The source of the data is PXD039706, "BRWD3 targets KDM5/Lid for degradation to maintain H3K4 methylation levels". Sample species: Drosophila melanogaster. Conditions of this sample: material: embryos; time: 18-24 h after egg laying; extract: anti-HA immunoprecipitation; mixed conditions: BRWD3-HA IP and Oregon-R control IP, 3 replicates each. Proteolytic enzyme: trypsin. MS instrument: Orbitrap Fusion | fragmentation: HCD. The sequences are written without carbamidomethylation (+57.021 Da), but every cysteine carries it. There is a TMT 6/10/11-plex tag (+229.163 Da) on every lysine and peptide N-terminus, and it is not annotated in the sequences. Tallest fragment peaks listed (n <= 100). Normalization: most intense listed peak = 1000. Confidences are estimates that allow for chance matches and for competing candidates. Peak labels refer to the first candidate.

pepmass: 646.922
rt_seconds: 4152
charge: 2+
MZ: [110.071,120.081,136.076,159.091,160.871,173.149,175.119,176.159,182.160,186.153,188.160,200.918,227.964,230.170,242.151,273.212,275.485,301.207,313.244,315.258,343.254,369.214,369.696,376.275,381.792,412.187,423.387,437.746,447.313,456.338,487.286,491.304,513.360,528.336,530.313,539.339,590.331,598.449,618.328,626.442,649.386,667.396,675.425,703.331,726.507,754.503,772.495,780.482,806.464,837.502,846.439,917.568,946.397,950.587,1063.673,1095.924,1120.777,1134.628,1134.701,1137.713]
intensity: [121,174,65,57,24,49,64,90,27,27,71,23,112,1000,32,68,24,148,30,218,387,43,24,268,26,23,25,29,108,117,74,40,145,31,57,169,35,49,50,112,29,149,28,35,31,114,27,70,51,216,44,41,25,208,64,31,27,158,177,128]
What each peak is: 376.275 [y1], 539.339 [y2], 667.396 [y3], 780.482 [y4], 837.502 [y5], 950.587 [y6], 343.254 [b1], 456.338 [b2], 513.360 [b3], 626.442 [b4], 754.503 [b5], 917.568 [b6], 649.386 [y3-H2O], 315.258 [a1], 598.449 [a4], 726.507 [a5], 136.076 [Y immonium], 230.170 [intact tag]
Assignment: IIGLQYK [firm, 99%]
PTMs: only the fixed ones | Elemental formula: C56[13C]8H107N11[15N]2O14 | Monoisotopic mass: 1291.8270 Da | Share of listed intensity explained: 58% | Bonds covered: 6 of 6 | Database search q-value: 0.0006 | Protein match: DNA topoisomerase 2 (Top2, P15348) | Location: 493-499 | Precursor neutral mass: 1291.829 Da | Order not shown by the fragments: none